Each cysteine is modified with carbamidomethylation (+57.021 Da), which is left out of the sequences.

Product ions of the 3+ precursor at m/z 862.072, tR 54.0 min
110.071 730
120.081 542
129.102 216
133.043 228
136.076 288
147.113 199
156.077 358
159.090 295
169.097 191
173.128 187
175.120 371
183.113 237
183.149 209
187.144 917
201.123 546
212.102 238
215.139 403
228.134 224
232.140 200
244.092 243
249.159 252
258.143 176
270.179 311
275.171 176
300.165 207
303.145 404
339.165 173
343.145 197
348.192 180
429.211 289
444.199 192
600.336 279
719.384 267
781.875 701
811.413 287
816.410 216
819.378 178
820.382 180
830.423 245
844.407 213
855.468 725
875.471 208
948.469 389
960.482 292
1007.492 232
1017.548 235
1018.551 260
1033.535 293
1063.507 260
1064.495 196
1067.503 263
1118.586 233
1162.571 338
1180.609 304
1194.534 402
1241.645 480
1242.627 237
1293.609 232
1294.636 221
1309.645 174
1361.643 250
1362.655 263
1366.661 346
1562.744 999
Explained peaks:
110.071 → imm(H)
120.081 → imm(F)
136.076 → imm(Y)
175.120 → y1
212.102 → b2
343.145 → b3
444.199 → b4
781.875 → y14++
811.413 → y7
948.469 → y8
1063.507 → y9
1194.534 → y10
1293.609 → y11
1562.744 → y14
Leading candidate: NPMTNYSTIPTAVMDHSISAFMR
Estimated confidence: 90%
Other candidates: none
Formula: C111H174N30O35S3
Theoretical neutral mass: 2583.1920 Da
Share of listed intensity explained: 29%
Bonds covered: 10 of 22
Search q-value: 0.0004
Neutral mass: 2583.194 Da
Probable second peptide in the scan: EVQGFESATFLGYFK [z=2] - y1 147.113, y7 875.471, y9 1033.535, y10 1162.571, y11 1309.645, y12 1366.661

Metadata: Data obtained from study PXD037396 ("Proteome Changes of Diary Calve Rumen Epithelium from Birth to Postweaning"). Sample origin: Bos taurus. Protease: trypsin. The instrument was Q Exactive HF, and the fragmentation method was HCD.